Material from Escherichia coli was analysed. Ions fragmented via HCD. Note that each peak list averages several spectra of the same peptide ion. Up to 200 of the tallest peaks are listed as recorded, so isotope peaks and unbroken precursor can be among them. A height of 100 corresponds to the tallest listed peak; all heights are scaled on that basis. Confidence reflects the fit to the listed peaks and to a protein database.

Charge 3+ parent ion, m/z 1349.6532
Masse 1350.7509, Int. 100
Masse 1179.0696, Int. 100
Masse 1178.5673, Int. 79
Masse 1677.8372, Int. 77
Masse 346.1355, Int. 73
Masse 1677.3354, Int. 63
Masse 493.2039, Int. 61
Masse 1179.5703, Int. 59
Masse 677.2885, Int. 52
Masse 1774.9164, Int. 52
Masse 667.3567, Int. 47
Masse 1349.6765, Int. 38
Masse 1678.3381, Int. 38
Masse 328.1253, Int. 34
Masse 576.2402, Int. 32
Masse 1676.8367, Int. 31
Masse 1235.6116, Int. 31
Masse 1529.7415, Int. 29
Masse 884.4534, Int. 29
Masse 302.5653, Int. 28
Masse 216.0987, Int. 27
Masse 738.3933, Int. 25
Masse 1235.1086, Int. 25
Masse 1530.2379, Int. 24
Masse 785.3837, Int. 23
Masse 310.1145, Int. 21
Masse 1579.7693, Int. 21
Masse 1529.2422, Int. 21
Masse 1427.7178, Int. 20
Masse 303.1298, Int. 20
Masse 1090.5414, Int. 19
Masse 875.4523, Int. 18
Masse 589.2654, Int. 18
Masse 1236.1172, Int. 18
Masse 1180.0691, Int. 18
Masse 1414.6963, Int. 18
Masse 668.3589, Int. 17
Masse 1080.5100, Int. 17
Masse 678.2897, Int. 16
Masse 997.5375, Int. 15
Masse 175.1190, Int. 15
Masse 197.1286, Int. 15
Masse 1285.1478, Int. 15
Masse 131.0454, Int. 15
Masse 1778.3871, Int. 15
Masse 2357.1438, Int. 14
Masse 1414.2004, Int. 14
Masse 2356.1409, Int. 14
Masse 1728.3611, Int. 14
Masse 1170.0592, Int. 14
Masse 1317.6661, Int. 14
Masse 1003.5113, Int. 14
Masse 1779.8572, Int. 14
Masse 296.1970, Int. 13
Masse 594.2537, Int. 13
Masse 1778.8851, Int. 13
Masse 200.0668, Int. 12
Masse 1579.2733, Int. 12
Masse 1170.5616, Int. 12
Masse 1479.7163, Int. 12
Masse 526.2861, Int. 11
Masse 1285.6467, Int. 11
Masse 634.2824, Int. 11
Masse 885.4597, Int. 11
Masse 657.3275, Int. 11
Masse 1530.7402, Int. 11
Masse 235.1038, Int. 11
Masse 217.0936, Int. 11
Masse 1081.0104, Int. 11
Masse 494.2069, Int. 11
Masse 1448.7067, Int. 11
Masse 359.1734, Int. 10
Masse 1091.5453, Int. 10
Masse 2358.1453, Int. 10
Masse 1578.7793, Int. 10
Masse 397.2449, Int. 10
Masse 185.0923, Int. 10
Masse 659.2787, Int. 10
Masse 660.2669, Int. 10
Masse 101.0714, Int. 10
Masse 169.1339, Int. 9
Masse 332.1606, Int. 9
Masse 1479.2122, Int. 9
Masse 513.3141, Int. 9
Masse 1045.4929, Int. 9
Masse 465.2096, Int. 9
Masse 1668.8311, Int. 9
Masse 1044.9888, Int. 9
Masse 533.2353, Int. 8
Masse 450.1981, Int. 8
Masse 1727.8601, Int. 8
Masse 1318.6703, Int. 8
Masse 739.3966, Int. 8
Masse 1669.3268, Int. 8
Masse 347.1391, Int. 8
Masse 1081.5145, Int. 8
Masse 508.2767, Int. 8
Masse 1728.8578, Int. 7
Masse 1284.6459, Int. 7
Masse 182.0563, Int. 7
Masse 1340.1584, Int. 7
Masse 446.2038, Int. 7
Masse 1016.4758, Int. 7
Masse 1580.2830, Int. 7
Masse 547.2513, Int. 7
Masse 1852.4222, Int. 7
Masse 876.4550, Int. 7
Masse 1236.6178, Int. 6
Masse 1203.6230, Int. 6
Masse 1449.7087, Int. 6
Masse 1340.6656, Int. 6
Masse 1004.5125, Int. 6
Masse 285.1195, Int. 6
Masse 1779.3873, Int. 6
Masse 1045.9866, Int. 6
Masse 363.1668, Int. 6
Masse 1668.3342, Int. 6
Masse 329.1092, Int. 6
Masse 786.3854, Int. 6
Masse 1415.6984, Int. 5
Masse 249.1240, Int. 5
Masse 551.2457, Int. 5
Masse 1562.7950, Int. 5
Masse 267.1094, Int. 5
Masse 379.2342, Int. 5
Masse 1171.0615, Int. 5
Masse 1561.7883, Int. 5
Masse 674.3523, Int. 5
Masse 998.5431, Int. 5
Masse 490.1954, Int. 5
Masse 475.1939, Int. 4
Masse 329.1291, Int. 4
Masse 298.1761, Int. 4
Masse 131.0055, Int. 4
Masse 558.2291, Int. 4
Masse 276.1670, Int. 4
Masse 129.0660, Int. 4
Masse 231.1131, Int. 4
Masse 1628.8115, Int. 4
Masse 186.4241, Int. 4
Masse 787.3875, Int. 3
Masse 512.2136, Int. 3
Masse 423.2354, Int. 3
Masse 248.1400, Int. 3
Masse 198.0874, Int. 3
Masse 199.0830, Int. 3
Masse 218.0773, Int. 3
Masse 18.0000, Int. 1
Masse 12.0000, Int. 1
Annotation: 175.12 y1 +R, 276.17 y2 +T, 423.24 y3 +F, 667.36 y5 +PF, 738.39 y6 +A, 875.45 y7 +H, 1003.51 y9 +GA, 1090.54 y10 +S, 1203.62 y11 +L, 1317.67 y12 +N, 1448.71 y13 +M, 1561.79 y14 +L, 1779.86 y16 +SM, 1016.48 y18^2 +HD, 1044.99 y19^2 +G, 1080.51 y20^2 +A, 2356.14 y22 +PV, 1178.57 y22^2, 1235.11 y23^2 +I, 1284.65 y24^2 +V, 1414.20 y26^2 +MQ, 1529.24 y28^2 +TE, 1676.84 y31^2 +PVV, 1479.21 b27^2, 1170.06 y22-NH3^2, 1340.16 y25-NH3^2, 1668.33 y31-NH3^2, 576.24 b5-H2O, 677.29 b6-H2O, 129.07 internal-AG, 169.13 internal-PV-CO, 197.13 internal-PV, 198.09 internal-SGA-H2O, 216.10 internal-SGA, 231.11 internal-FT-H2O, 249.12 internal-FT, 296.20 internal-PVV, 298.18 internal-TPV, 310.11 internal-GHD, 332.16 internal-SML, 359.17 internal-MQV, 397.24 internal-TPVV, 446.20 internal-MNLS, 490.20 internal-TEMQ, 526.29 internal-PVVTE, 657.33 internal-PVVTEM, 101.07 imm Q, 668.36 y5 M+1, 678.29 b6-H2O M+1, 739.40 y6 M+1, 876.46 y7 M+1, 1004.51 y9 M+1, 1045.49 y19^2 M+1, 1045.99 y19^2 M+2, 1081.01 y20^2 M+1, 1081.51 y20^2 M+2, 1091.55 y10 M+1, 1170.56 y22-NH3^2 M+1, 1171.06 y22-NH3^2 M+2, 1179.07 y22^2 M+1, 1179.57 y22^2 M+2, 1180.07 y22^2 M+3, 1235.61 y23^2 M+1, 1236.12 y23^2 M+2, 1236.62 y23^2 M+3, 1285.15 y24^2 M+1, 1285.65 y24^2 M+2, 1318.67 y12 M+1, 1340.67 y25-NH3^2 M+1, 1414.70 y26^2 M+1, 1449.71 y13 M+1, 1479.72 b27^2 M+1, 1529.74 y28^2 M+1, 1530.24 y28^2 M+2, 1530.74 y28^2 M+3, 1562.80 y14 M+1, 1668.83 y31-NH3^2 M+1, 1669.33 y31-NH3^2 M+2, 1677.34 y31^2 M+1, 1677.84 y31^2 M+2, 1678.34 y31^2 M+3, 2357.14 y22 M+1, 2358.15 y22 M+2
ID: [Acetyl]-SSQ[Deamidated]FTTPVVTEMQVIPVAGHDSMLMNLSGAHAPFFTR, near certain
Elemental formula: C179H276N46O55S3 | Cleavages seen: 22 of 36 | Protein: Glucarate dehydratase (gudD, P0AES2) | Residues whose order the peaks leave open: S1-T6, P7-V9, T10-E11, M12-Q13, P16-V17, H20-D21, S22-M23, G29-A30, P33-F34